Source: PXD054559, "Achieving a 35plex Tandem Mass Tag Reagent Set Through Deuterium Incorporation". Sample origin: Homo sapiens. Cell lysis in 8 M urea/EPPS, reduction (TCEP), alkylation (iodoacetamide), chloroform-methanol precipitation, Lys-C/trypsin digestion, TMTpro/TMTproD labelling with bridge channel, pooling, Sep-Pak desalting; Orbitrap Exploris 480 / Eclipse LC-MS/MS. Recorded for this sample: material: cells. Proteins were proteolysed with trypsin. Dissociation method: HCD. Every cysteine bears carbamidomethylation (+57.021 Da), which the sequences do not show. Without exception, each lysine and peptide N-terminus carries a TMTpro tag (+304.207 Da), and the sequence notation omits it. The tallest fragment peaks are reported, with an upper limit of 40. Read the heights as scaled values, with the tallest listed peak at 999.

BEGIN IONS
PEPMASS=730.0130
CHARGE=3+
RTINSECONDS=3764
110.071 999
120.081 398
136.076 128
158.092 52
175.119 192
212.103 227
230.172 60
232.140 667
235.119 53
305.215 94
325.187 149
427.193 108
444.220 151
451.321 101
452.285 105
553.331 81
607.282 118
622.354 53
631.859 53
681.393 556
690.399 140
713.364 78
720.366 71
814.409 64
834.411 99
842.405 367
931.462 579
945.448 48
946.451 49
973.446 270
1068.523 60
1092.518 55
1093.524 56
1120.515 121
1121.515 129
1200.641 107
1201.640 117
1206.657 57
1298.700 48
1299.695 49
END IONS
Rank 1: FTCEMFHPNIYPDGR (99%)
Mods: only the fixed ones
Elemental formula: C92[13C]7H143N23[15N]2O27S2
Theoretical neutral mass: 2187.0202 Da
Error: -1.4 ppm
Share of listed intensity explained: 81%
Residues whose order the peaks leave open: P12-D13
Explained peaks:
110.071  Imm-H
232.140  y2
931.462  y8
120.081  Imm-F
842.405  b4
973.446  b5
212.103  internal PN
175.119  y1
444.220  y4
325.187  internal PNI
1121.515  b6 isotope
136.076  Imm-Y
1120.515  b6
607.282  y5
427.193  y4-NH3
452.285  b1
834.411  y7
305.215  whole tag
553.331  b2
713.364  b3
720.366  y6
814.409  a4
1068.523  y9
1093.524  a6 isotope
1092.518  a6
235.119  internal HP
158.092  y1-NH3
946.451  a5 isotope
945.448  a5